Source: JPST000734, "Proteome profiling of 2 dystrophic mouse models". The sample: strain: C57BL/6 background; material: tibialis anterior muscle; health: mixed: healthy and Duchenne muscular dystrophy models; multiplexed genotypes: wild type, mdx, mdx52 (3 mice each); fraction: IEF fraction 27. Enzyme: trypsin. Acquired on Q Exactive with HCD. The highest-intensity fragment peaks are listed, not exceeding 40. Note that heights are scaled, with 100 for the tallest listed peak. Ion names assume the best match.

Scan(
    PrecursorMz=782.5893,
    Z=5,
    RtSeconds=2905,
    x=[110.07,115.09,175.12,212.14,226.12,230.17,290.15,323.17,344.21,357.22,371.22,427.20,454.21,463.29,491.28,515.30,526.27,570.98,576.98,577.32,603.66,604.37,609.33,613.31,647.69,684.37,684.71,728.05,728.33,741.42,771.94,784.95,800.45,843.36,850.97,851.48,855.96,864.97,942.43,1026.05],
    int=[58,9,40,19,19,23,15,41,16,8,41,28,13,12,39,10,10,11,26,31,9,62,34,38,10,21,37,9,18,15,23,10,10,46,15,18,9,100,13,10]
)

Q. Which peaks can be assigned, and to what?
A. y1 +R at 175.12 | y2 +D at 290.15 | y3 +H at 427.20 | y4 +V at 526.27 | y5 +S at 613.31 | y6 +D at 728.33 | y7 +D at 843.36 | y8 +V at 942.43 | b1 +[TMT6plex]-N at 344.21 | b2 +F at 491.28 | b3 +L at 604.37 | b4 +H at 741.42 | b4++ at 371.22 | b9++ at 771.94 | b10++ +G at 800.45 | b11++ +E at 864.97 | b11+++ at 576.98 | b12+++ +P at 609.33 | b14++ +PQ at 1026.05 | b14+++ at 684.37 | b15+++ +M at 728.05 | b11-H2O++ at 855.96 | a2 at 463.29 | internal PQ at 226.12 | internal PPQ at 323.17 | internal PPQM at 454.21 | imm H at 110.07 | tag ion at 230.17 | b11+++ M+1 at 577.32 | b14+++ M+1 at 684.71

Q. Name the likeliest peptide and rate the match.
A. [TMT6plex]-NFLHLTDK[TMT6plex]DGEPPQMLLEDSNNVDDSVHDR
Probability: 99%